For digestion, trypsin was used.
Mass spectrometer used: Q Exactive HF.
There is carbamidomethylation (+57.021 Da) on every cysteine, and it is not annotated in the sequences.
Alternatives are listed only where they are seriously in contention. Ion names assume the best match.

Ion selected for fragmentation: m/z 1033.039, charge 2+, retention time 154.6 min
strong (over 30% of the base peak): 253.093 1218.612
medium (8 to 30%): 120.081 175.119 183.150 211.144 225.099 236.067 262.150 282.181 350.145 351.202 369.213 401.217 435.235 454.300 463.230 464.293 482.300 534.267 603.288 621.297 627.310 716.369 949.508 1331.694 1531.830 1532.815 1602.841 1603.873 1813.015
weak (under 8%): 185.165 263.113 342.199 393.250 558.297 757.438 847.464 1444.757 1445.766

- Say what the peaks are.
  120.081: imm. F
175.119: y1
183.150: int PL-CO
211.144: int PL
225.099: a2
253.093: b2
262.150: y2
282.181: int PLA
350.145: b3
369.213: int PLAS
435.235: a4
463.230: b4
482.300: int PLASL
534.267: b5
603.288: b6-H2O
621.297: b6
716.369: b7-H2O
847.464: b8
949.508: y8
1218.612: y11
1331.694: y12
1602.841: y15

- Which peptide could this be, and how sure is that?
  DHPLASLLPGDNLFAIESR
Probability: 0.99

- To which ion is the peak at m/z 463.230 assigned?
  That peak, m/z 463.230, is b4: the first 4 residues (DHPL), charge 1+.

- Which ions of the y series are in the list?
  y1, y2, y8, y11, y12 and y15.

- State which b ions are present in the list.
  b2, b3, b4, b5, b6 and b8.

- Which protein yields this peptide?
  Bifunctional aspartokinase/homoserine dehydrogenase (metL, B4F180, Proteus mirabilis), residues 760 to 778.